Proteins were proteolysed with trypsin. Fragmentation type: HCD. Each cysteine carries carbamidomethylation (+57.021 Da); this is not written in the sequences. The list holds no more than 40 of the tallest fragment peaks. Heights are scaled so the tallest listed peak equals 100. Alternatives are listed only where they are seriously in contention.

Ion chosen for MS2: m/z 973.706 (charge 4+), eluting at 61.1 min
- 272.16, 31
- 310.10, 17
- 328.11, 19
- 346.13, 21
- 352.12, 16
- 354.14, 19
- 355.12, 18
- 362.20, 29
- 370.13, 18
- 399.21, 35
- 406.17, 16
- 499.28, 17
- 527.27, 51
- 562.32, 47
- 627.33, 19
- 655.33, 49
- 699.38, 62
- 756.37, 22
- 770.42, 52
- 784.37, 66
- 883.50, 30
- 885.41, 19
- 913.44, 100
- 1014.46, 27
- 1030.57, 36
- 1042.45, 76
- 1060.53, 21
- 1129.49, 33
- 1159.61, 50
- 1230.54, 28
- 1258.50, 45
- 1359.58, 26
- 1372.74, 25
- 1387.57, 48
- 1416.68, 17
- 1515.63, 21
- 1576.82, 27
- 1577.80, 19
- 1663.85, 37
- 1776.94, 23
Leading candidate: RGGQQQEEESEEQNEGNSVLSGFNVEFLAHSLNTK (almost certain)
Chemical formula: C162H251N49O63
Theoretical neutral mass: 3890.7943 Da
Share of listed intensity explained: 71%
Cleavages seen: 18 of 34
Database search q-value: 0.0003
Observed mass: 3890.795 Da
Residues whose order the peaks leave open: R1-Q4, N14-V19, G22-V25, S31-L32, N33-K35
Ion assignments:
m/z 328.11: int(EES-H2O)
m/z 346.13: int(EES)
m/z 362.20: y3
m/z 399.21: b4
m/z 406.17: int(SGFN)
m/z 527.27: b5
m/z 562.32: y5
m/z 627.33: a6
m/z 655.33: b6
m/z 699.38: y6
m/z 756.37: a7
m/z 770.42: y7
m/z 784.37: b7
m/z 883.50: y8
m/z 1014.46: a9
m/z 1030.57: y9
m/z 1042.45: b9
m/z 1129.49: b10
m/z 1159.61: y10
m/z 1359.58: a12
m/z 1387.57: b12
m/z 1416.68: y26-H2O++
m/z 1515.63: b13
m/z 1576.82: y14
m/z 1663.85: y15
m/z 1776.94: y16